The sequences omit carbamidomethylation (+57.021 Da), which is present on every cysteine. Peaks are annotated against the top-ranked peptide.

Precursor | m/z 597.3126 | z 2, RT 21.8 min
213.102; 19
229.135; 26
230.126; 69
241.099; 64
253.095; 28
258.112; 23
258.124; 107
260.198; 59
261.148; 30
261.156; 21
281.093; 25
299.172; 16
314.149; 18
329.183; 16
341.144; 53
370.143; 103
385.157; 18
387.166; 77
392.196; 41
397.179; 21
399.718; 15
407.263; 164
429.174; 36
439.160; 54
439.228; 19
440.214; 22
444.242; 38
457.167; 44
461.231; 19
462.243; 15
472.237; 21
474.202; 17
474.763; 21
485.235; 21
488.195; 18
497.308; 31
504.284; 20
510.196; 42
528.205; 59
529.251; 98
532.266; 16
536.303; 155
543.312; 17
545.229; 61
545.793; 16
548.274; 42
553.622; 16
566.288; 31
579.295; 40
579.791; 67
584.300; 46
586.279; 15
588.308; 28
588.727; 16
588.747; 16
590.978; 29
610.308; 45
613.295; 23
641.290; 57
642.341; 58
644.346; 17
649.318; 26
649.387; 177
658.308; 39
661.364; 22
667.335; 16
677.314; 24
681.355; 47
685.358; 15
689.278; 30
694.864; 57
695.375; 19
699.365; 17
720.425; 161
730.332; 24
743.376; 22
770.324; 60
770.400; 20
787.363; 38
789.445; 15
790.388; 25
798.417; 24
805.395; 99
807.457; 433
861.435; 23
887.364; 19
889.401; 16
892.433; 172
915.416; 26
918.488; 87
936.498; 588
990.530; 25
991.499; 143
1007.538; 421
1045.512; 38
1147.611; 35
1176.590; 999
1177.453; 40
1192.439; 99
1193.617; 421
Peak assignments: a2 = 230.126 | b2 = 258.124 | y2 = 260.198 | b3 = 387.166 | y3 = 407.263 | b4 = 474.202 | y9 2+ = 504.284 | y4 = 536.303 | b5 = 545.229 | prec-H2O 2+ = 588.308 | y5 = 649.387 | b6 = 658.308 | y6 = 720.425 | b7 = 787.363 | y7-H2O = 789.445 | y7 = 807.457 | y8-H2O = 918.488 | y8 = 936.498 | y9-NH3 = 990.530 | y9 = 1007.538 | prec = 1193.617
First choice: WAESALEFLK, 99%
PTMs: none; Elemental formula: C57H84N12O16; Mass error: -1.8 ppm; Cleavages seen: 8 of 9; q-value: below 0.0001; Protein: N-acylglucosamine 2-epimerase (Amuc_1947, B2UNP4); Residues the ladder does not order: L9-K10
Another precursor seems to contribute: LTADGIGAVVSYIHMGGK/3 at m/z 596.98, with y3 = 261.156 | y4 = 392.196 | y5 = 529.251 | b8 = 699.365 | y7 = 805.395 | y8 = 892.433 | y9 = 991.499

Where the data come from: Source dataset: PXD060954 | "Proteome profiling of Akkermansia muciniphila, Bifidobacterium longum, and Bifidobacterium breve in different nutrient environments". The sample derives from Akkermansia muciniphila ATCC BAA-835. Conditions of this sample: strain: ATCC BAA-835; treatment: monoculture; medium: BHI base medium; material: cell pellet; time: 24 h. Protease used: trypsin. Spectra from timsTOF Pro.